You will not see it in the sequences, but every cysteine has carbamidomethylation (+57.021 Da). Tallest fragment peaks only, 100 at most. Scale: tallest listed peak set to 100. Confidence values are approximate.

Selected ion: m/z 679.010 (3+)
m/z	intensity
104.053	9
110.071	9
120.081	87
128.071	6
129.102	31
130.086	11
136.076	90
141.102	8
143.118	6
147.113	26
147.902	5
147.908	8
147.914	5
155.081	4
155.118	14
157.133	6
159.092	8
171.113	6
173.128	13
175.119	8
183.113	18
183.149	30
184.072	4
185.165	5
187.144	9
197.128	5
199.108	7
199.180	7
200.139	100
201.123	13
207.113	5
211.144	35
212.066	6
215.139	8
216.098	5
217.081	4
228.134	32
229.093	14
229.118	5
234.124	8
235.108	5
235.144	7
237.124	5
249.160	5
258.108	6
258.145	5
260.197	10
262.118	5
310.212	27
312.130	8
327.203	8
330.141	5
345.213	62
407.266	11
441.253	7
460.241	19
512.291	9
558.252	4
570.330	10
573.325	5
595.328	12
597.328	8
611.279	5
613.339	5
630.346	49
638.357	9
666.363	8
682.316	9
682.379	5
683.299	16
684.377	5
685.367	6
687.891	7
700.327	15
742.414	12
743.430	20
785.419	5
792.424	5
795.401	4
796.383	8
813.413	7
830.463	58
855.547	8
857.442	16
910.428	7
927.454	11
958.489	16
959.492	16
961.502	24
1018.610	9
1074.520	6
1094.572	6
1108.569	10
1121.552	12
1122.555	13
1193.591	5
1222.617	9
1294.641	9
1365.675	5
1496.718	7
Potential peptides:
1. NNTLDAAINFMSLGIDPTK: 99%
Modifications: none
Elemental formula: C88H143N23O30S
Intensity explained: 42%
Bond coverage: 14 of 18
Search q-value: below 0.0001
From protein: Tryptophan--tRNA ligase (trpS, A0AA86APV8)
Species: Sulfurospirillum multivorans
Measured neutral mass: 2034.008 Da
Residues the ladder does not order: L4-D5, P17-T18
Assigned peaks:
120.081	imm F
345.213	y3
830.463	y8
630.346	y6
129.102	y1-H2O
147.113	y1
961.502	y9
743.430	y7
460.241	y4
683.299	b7-NH3
700.327	b7
229.093	b2
927.454	b9
130.086	y1-NH3
1108.569	y10
1222.617	y11
682.316	b7-H2O
104.053	imm M
312.130	b3-H2O
327.203	y3-H2O
796.383	b8-NH3
813.413	b8
910.428	b9-NH3
1074.520	b10
258.108	int. DAA
212.066	b2-NH3
573.325	y5
330.141	b3
785.419	a8
611.279	b6-H2O
258.145	int. SLG
795.401	b8-H2O
558.252	b5
Likely interfering peptide: NIPIVMATAYTDTAYFLK (3+, m/z 678.02): b2 228.134, y2 260.197, y3 407.266, y4 570.330, y6 742.414, y7 857.442, y8 958.489, y9 1121.552

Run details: The study's record names Sulfurospirillum multivorans and Sulfurospirillum cavolei NBRC 109482. Experimental condition: material: cells; extract: crude extract, short SDS gel cleanup. The proteins underwent trypsin digestion. Run on Orbitrap Fusion, fragmented with HCD.